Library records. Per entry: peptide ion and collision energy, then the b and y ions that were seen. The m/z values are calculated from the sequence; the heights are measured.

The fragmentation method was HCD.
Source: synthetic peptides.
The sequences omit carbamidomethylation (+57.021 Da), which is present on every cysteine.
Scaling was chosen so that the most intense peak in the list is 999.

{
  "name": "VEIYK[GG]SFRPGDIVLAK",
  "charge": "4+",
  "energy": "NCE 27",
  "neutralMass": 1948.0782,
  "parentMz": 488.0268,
  "mass_to_charge": [147.113,166.121,215.655,218.150,229.118,331.234,342.202,374.205,430.302,482.281,484.798,505.266,536.635,543.386,558.332,574.330,601.848,617.344,617.833,646.343,703.857,722.917,747.404,760.399,804.449,812.488,1137.605],
  "rel": [180,20,50,220,619,290,190,20,200,140,70,50,450,50,220,380,999,20,20,50,180,400,90,110,420,90,30],
  "label": ["y1","y3++","y4++","y2","b2","y3","b3","b5++","y4","y12+++","y9++","b4","y13+++","y5","y10++","y14+++","y11++","y15+++","b9++","b10++","b11++","y12++","b5","b12++","y13++","y8","b8"]
}

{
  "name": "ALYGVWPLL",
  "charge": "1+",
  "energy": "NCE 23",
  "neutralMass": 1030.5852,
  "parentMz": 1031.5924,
  "mass_to_charge": [342.239,405.213,504.282,528.318,684.408,690.361,787.414,847.471,900.498],
  "rel": [270,60,370,639,20,999,120,70,170],
  "label": ["y3","b4","b5","y4","y6","b6","b7","y7","b8"]
}

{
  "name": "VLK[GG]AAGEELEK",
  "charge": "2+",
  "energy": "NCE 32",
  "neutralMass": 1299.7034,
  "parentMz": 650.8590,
  "mass_to_charge": [147.113,213.160,276.155,389.239,455.298,518.282,526.335,544.783,597.372,601.325,647.325,704.346,775.383,846.420,912.479,1025.563,1088.558,1201.642],
  "rel": [90,90,70,80,320,70,50,440,30,210,40,290,460,999,30,20,460,40],
  "label": ["y1","b2","y2","y3","b3","y4","b4","y9++","b5","y10++","y5","y6","y7","y8","b8","b9","y9","y10"]
}

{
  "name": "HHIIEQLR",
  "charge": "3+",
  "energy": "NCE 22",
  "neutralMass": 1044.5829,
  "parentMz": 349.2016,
  "mass_to_charge": [175.119,251.150,275.125,288.203,315.672,329.698,388.209,416.262,501.293,545.304,658.388],
  "rel": [125,83,458,166,166,83,708,333,125,999,83],
  "label": ["y1","b4++","b2","y2","b5++","y5++","b3","y3","b4","y4","y5"]
}

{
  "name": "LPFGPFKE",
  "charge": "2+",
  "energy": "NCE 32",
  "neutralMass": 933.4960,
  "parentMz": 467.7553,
  "mass_to_charge": [148.060,211.144,260.642,276.155,358.213,411.213,415.234,423.224,520.277,577.298,659.355,724.366,787.450,821.419],
  "rel": [180,220,40,300,30,999,50,50,230,869,40,799,40,470],
  "label": ["y1","b2","y4++","y2","b3","y7++","b4","y3","y4","y5","b6","y6","b7","y7"]
}

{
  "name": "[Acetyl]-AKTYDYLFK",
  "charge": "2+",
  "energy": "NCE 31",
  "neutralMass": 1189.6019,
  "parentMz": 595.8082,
  "mass_to_charge": [147.113,242.150,294.181,343.198,407.265,506.261,539.284,570.329,621.288,685.356,848.419,897.435,949.467,1044.504,1077.562],
  "rel": [310,120,599,170,140,40,410,340,180,170,569,70,999,20,50],
  "label": ["y1","b2","y2","b3","y3","b4","y8++","y4","b5","y5","y6","b7","y7","b8","y8"]
}

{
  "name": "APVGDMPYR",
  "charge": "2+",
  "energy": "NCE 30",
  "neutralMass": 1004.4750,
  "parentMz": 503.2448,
  "mass_to_charge": [169.097,175.119,268.166,325.187,419.200,435.235,440.214,467.726,566.276,681.302,738.324,837.392,934.445],
  "rel": [360,60,50,40,10,140,30,679,420,100,999,689,70],
  "label": ["b2","y1","b3","b4","y7++","y3","b5","y8++","y4","y5","y6","y7","y8"]
}

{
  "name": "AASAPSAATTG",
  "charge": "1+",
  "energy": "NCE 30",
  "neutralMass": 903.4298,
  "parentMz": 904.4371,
  "mass_to_charge": [143.081,230.114,301.151,398.203,485.235,556.273,604.294,627.310,675.331],
  "rel": [50,100,100,230,200,200,999,140,100],
  "label": ["b2","b3","b4","b5","b6","b7","y7","b8","y8"]
}

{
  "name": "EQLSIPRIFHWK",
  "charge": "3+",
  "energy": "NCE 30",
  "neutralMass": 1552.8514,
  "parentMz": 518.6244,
  "mass_to_charge": [147.113,258.108,333.192,470.251,492.282,548.824,592.340,617.319,648.882,712.912,983.557],
  "rel": [60,60,180,30,599,250,999,10,779,10,70],
  "label": ["y1","b2","y2","y3","y7++","y8++","y9++","y4","y10++","y11++","y7"]
}

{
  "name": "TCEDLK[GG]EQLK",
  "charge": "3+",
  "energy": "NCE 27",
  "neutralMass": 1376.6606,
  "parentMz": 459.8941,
  "mass_to_charge": [147.113,260.197,262.086,380.222,388.255,391.128,436.764,506.155,517.298,558.798,619.239,638.814,759.436,987.547],
  "rel": [430,120,280,120,380,60,150,340,999,80,130,280,160,60],
  "label": ["y1","y2","b2","y5++","y3","b3","y6++","b4","y4","y8++","b5","y9++","y5","y7"]
}

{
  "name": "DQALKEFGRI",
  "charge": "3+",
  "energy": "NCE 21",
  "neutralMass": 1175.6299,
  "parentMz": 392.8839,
  "mass_to_charge": [244.093,246.650,315.130,345.224,375.219,431.761,467.279,492.293,531.309,621.336,685.352,749.430],
  "rel": [190,30,40,120,190,240,999,110,20,120,10,40],
  "label": ["b2","y4++","b3","y3","y6++","y7++","y8++","y4","y9++","y5","b6","y6"]
}

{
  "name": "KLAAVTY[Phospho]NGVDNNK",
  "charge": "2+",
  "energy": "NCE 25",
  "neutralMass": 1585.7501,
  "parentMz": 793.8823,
  "mass_to_charge": [147.113,242.186,261.156,313.223,375.199,384.261,483.329,490.226,584.377,646.315,720.830,729.835,760.358,941.449,1003.388,1097.539,1104.436,1203.504,1212.566,1274.541,1345.578,1440.652,1458.662],
  "rel": [70,170,90,260,360,260,539,250,170,80,80,130,90,160,320,290,999,490,330,390,549,50,220],
  "label": ["y1","b2","y2","b3","y3","b4","b5","y4","b6","y6","b13++","y13++","y7","b8","y8","b10","y9","y10","b11","y11","y12","b13","y13"]
}

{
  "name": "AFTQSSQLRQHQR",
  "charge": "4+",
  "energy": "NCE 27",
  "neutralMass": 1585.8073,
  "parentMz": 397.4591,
  "mass_to_charge": [175.119,219.113,220.622,303.178,362.702,380.539,419.244,423.225,440.236,456.908,483.273,510.267,526.789,568.295,570.305,634.334,684.858],
  "rel": [70,70,10,30,30,20,110,30,30,40,90,10,190,20,999,220,60],
  "label": ["y1","b2","y3++","y2","y5++","y9+++","y6++","y10+++","y3","y11+++","y7++","b9++","y8++","y4","y9++","y10++","y11++"]
}

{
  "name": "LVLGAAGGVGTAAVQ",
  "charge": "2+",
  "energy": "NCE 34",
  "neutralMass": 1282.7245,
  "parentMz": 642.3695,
  "mass_to_charge": [147.076,213.160,246.145,317.182,326.244,383.265,454.302,525.340,582.361,639.382,738.451,795.472,830.437,896.520,967.557,1038.594],
  "rel": [999,240,270,10,40,50,40,20,10,90,90,30,10,50,40,20],
  "label": ["y1","b2","y2","y3","b3","b4","b5","b6","b7","b8","b9","b10","y10","b11","b12","b13"]
}